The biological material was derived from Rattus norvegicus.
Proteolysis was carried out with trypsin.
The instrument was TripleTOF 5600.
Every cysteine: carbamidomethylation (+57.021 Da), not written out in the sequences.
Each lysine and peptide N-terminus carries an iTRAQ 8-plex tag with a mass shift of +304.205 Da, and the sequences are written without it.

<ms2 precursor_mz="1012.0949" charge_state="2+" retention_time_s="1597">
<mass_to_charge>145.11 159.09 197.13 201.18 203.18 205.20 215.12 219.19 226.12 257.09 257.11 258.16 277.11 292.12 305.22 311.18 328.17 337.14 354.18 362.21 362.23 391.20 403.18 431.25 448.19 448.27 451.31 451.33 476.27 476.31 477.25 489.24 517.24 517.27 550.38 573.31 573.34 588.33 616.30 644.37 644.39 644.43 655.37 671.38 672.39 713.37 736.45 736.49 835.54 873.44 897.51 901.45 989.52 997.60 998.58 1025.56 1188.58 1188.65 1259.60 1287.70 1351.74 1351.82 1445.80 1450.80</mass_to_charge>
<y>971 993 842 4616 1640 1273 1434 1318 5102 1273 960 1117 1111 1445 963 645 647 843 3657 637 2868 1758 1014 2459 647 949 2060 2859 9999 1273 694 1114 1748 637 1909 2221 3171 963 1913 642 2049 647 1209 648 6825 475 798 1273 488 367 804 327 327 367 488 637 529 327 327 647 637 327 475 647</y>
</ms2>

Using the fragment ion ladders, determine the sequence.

Neutral mass 2022.175 Da (precursor m/z 1012.0949, 2+).

From the C-terminus, the y series, with water plus one proton (19.018) as its origin:
y1 451.33: +432.31 = K(+304.21)
y2 550.38: +99.05 = V
y4 835.54: +285.16 = a gap consistent with E + R, or V + W
Last y ion to whole peptide (MH+): 1187.64 = an open gap

From a start of one proton (1.007), the b ions read from the N-terminal end:
b1 362.23: +361.22 = G with the terminal +304.21
b3 573.34: +211.11 = a gap consistent with N + P
b4 672.39: +99.05 = V
b6 897.51: +225.12 = a gap consistent with P + Q
b7 1025.56: +128.05 = Q
b9 1287.70: +262.14 = a gap consistent with V + Y
MH+ - H2O - last b ion: 717.47 = an open gap

Given the precursor mass, the b ion at 1025.56 and the y ion at 835.54 break bonds that are 163.09 apart: Y
Given the precursor mass, the b ion at 1287.70 and the y ion at 835.54 break bonds that are 99.05 apart: V
Given the precursor mass, the b ion at 1287.70 and the y ion at 550.38 break bonds that are 186.11 apart: W

Together the steps give G[gap 211.11]V[gap 225.12]QYVWVK, with each open stretch written as its mass.

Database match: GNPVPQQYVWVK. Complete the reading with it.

211.11 = NP (calculated 211.096)
225.12 = PQ (calculated 225.111)
The whole peptide comes to 2022.151 Da, against 2022.175 measured.

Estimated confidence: 0.99
Fragment annotation: 451.33 = y1 +K | 550.38 = y2 +V | 835.54 = y4 +VW | 362.23 = b1 +G | 573.34 = b3 +NP | 672.39 = b4 +V | 897.51 = b6 +PQ | 1025.56 = b7 +Q | 1188.65 = b8 +Y | 1287.70 = b9 +V | 655.37 = b4-17 | 354.18 = int PQQ | 517.24 = int PQQY | 159.09 = imm(W)